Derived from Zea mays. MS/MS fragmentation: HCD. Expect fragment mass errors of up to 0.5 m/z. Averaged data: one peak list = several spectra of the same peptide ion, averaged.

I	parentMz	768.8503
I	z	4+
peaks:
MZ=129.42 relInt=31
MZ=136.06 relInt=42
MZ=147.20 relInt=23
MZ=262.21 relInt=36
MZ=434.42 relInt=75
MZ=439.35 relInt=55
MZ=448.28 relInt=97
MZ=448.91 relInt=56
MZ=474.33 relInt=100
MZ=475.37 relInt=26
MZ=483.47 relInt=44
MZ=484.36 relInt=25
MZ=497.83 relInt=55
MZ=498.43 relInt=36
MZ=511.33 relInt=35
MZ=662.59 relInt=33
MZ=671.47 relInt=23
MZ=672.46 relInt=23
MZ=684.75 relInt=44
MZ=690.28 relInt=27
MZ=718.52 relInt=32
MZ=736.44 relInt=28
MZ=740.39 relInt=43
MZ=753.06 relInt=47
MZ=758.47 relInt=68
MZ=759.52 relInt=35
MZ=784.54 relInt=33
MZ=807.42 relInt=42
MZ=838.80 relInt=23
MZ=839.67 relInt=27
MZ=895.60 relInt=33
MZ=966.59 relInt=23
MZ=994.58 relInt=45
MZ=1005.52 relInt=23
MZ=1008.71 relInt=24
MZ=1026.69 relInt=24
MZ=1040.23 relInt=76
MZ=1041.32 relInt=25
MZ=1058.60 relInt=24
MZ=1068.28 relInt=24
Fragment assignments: 147.20: y1 | 262.21: y2 | 448.28: b8++ | 474.33: y4 | 475.37: y4 M+1 | 497.83: b9++ | 511.33: y9++ | 671.47: b6 | 684.75: b18+++ or b12++ | 718.52: b19+++ | 736.44: y6 or y13++ | 753.06: b13++ | 758.47: b7 | 759.52: b7 M+1 | 807.42: y7 | 895.60: b16++ or b8 | 966.59: a9 | 994.58: b9 | 1026.69: b18++ | 1040.23: y18++ | 1068.28: b19-H2O++
Best hit: GRGDVWSHVPFEHPSTFDTLAM[Oxidation]DPDDK [firm, 99%]
Modifications: oxidation on M22
Elemental formula: C135H194N36O45S
Calculated mass: 3071.3719 Da
Intensity explained: 58%